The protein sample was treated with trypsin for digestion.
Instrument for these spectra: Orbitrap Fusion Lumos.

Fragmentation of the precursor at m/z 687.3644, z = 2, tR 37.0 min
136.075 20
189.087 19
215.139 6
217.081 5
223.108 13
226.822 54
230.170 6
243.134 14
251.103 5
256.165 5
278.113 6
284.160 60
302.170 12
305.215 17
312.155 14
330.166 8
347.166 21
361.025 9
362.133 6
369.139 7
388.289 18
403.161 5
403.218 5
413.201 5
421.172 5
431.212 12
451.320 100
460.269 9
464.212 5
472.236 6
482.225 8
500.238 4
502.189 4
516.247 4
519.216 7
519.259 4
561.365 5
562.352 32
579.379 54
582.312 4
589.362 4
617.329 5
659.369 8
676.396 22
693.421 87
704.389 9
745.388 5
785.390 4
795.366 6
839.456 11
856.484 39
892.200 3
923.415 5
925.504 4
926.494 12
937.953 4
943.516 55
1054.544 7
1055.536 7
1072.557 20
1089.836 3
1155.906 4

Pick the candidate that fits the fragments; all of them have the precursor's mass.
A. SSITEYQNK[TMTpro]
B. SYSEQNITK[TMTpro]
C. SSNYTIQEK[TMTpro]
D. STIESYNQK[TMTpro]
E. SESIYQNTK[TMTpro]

Which one? D, STIESYNQK[TMTpro]. Matching b and y ions: 4 for A, 3 for B, 2 for C, 10 for D and 3 for E.

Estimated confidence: 0.99
Assignments: immonium Y 136.08, b2 189.09, TI internal 215.14, ES internal 217.08, SY-28 internal 223.11, IE internal 243.13, SY internal 251.10, YN internal 278.11, b3-18 284.16, b3 302.17, cleaved tag 305.22, IES-18 internal 312.16, IES internal 330.17, a4 403.22, b4-18 413.20, b4 431.21, y1 451.32, b5-18 500.24, y2-18 561.37, y2-17 562.35, y2 579.38, y3-17 676.40, y3 693.42, y4-17 839.46, y4 856.48, b8 923.42, y5-18 925.50, y5-17 926.49, y5 943.52, y6-18 1054.54, y6-17 1055.54, y6 1072.56